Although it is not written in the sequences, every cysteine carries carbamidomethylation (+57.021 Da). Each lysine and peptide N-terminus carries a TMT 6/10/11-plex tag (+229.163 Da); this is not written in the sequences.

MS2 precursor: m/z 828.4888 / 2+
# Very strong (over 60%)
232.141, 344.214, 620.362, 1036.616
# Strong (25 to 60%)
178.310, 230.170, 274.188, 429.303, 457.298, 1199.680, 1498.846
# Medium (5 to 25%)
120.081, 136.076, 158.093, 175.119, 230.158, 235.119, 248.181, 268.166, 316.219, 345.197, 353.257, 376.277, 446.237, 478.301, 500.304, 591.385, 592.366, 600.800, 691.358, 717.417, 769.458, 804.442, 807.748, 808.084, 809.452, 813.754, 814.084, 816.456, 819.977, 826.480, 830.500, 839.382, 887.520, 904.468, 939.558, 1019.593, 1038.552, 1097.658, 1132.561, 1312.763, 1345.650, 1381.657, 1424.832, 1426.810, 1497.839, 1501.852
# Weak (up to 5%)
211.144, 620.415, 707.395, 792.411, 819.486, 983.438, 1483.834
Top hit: NIYPIGPLIVN(+0.98)GR - confident, 99%
Mods: deamidation on N11
Chemical formula: C74[13C]4H127N18[15N]O20
Monoisotopic mass: 1654.9609 Da
Bonds covered: 10 of 12
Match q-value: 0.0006
Residues whose order the peaks leave open: P7-L8, V10-N11
Explained peaks:
mz,ion
175.119,y1
232.141,y2
446.237,y4
769.458,y7
826.480,y8
939.558,y9
1036.616,y10
1199.680,y11
1312.763,y12
344.214,b1
457.298,b2
620.362,b3
717.417,b4
830.500,b5
887.520,b6
1097.658,b8
1424.832,b11
158.093,y1-NH3
809.452,y8-NH3
1019.593,y10-NH3
316.219,a1
429.303,a2
592.366,a3
819.486,precursor-H2O++
819.977,precursor-NH3++
211.144,int PI
268.166,int PIG
478.301,int PIGPL
591.385,int PIGPLI
136.076,imm. Y
230.170,intact tag

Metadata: This one is from Arabidopsis thaliana. The sample: strain: Col-4; material: seedlings; genotype: wild type; medium: half-strength Murashige and Skoog, 1% sucrose, agar; fraction: 5. The digest was prepared with trypsin. Acquisition: HCD on Orbitrap Fusion Lumos.